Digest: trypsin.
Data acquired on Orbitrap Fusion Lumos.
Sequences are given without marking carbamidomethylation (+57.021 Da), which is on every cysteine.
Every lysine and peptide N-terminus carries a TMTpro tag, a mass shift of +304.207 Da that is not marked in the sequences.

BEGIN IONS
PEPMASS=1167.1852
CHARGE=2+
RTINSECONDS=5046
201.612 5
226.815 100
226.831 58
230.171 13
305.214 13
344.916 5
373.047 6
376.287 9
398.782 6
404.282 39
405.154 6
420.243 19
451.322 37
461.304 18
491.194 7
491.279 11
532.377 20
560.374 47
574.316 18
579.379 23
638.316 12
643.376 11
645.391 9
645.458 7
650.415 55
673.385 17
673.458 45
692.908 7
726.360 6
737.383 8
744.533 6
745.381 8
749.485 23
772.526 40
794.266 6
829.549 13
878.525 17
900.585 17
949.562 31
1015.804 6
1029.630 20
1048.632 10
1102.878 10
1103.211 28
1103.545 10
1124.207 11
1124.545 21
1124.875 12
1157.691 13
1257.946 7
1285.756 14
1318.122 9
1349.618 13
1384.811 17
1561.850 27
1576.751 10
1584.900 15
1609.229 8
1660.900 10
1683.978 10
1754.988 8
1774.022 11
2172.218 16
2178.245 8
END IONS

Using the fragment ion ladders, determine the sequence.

Precursor: m/z 1167.1852; charge: 2+; neutral mass: 2332.356 Da.

y series, read from the C-terminus, beginning at water plus a proton (19.018):
y1 451.322: +432.304 = K(+304.21)
y2 579.379: +128.057 = Q
y3 650.415: +71.036 = A
y4 749.485: +99.070 = V
y5 878.525: +129.040 = E
y6 949.562: +71.037 = A
y7 1048.632: +99.070 = V
y? 1561.850: +513.218 = unidentified residues
y? 1660.900: +99.050 = V
From the last y ion to the whole peptide (MH+): 672.46 = unidentified residues

Reading from the N-terminal end, the b series starts at a proton (1.007):
b1 404.282: +403.275 = V with the terminal +304.21
b2 461.304: +57.022 = G
b3 560.374: +99.070 = V
b4 673.458: +113.084 = L/I
b5 772.526: +99.068 = V
b6 829.549: +57.023 = G
b7 900.585: +71.036 = A
b8 1029.630: +129.045 = E
b9 1157.691: +128.061 = Q
b10 1285.756: +128.065 = Q
b11 1384.811: +99.055 = V
b13 1584.900: +200.089 = a mass that would fit A + E
b14 1683.978: +99.078 = V
Delta mass, final b ion to full peptide (MH+ minus water): 631.37 = unidentified residues

Matched peptide: VGVIVGAEQQVAEVAQK. Calculated mass: 2332.361 Da. These steps cannot tell L from I.

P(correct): 99%
Peak labels: y1+ (451.322) | y2+ (579.379) | y3+ (650.415) | y4+ (749.485) | y5+ (878.525) | y6+ (949.562) | y7+ (1048.632) | y12+ (1561.850) | y13+ (1660.900) | y14+ (1774.022) | b1+ (404.282) | b2+ (461.304) | b3+ (560.374) | b4+ (673.458) | b5+ (772.526) | b6+ (829.549) | b7+ (900.585) | b8+ (1029.630) | b9+ (1157.691) | b10+ (1285.756) | b11+ (1384.811) | b13+ (1584.900) | b14+ (1683.978) | b15+ (1754.988) | a1+ (376.287) | a3+ (532.377) | a5+ (744.533) | whole tag (305.214)